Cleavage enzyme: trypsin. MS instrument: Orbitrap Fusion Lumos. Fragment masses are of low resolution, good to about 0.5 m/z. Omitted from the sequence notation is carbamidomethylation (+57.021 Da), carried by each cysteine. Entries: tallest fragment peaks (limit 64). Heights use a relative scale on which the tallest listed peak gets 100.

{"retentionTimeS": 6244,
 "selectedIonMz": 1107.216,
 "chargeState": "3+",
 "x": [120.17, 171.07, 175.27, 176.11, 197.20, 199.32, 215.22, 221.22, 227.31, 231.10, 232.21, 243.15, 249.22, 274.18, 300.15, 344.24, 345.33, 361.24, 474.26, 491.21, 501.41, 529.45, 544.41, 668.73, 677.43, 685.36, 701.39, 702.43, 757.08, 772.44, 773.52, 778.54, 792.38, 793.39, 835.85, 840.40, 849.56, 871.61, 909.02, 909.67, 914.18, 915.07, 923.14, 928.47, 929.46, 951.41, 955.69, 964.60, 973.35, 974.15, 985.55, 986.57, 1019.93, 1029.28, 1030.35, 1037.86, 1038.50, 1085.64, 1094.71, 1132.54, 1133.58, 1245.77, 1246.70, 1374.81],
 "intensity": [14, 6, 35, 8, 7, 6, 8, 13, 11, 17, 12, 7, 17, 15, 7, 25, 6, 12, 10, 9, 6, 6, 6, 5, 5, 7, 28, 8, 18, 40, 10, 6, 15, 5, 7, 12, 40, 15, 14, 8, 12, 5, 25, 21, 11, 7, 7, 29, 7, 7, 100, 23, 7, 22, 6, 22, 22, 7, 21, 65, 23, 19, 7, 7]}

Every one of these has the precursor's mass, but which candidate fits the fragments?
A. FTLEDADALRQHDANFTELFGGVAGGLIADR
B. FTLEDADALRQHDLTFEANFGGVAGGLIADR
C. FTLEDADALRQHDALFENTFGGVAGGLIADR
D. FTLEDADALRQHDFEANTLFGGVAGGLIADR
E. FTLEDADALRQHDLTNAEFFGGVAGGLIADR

Option A.

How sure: high, 99%
Fragment ions: 120.17 is immonium F, 175.27 is y1, 221.22 is a2, 231.10 is b2-18, 249.22 is b2, 344.24 is b3-18 or y3-17, 361.24 is y3, 474.26 is y4, 491.21 is b4, 677.43 is b6, 701.39 is y7, 702.43 is y7 isotope, 757.08 is b13^2+, 772.44 is y8, 773.52 is y8 isotope, 792.38 is b7, 793.39 is b7 isotope, 840.40 is b15-18^2+, 849.56 is b15^2+, 871.61 is y9, 914.18 is b16-18^2+, 923.14 is b16^2+, 928.47 is y10, 929.46 is y10 isotope, 964.60 is b17-18^2+, 973.35 is b17^2+, 985.55 is y11, 986.57 is y11 isotope, 1037.86 is b18^2+, 1094.71 is y21^2+ or b19^2+, 1132.54 is y12 or b10, 1245.77 is y13, 1246.70 is y13 isotope, 1374.81 is y14